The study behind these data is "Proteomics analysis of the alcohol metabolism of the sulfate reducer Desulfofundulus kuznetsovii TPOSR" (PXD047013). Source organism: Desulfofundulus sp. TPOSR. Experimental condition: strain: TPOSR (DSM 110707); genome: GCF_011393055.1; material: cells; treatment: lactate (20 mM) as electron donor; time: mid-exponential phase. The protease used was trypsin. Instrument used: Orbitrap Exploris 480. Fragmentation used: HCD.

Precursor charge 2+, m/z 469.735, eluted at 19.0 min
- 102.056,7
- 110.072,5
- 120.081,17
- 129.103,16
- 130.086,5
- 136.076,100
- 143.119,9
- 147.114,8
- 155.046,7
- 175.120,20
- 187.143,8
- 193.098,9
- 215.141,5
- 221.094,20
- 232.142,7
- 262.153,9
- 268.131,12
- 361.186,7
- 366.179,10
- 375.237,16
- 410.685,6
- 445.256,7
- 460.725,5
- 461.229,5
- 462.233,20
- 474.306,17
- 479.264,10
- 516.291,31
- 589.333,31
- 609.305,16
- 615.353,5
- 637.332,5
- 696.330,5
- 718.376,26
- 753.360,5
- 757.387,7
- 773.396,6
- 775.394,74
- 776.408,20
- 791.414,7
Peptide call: YGEDVISR (good, 95%)
Monoisotopic mass: 937.4505 Da
Share of listed intensity explained: 57%
Neutral mass: 937.455 Da
Stretches of unproven order: none
Fragment assignments: {"E immonium": 102.056, "Y immonium": 136.076, "y1": 175.120, "a2": 193.098, "b2": 221.094, "y2": 262.153, "y3": 375.237, "p-H2O(2+)": 460.725, "p-H2O(2+) isotope": 461.229, "y4": 474.306, "y5": 589.333, "y6": 718.376, "y7-H2O": 757.387, "y7": 775.394}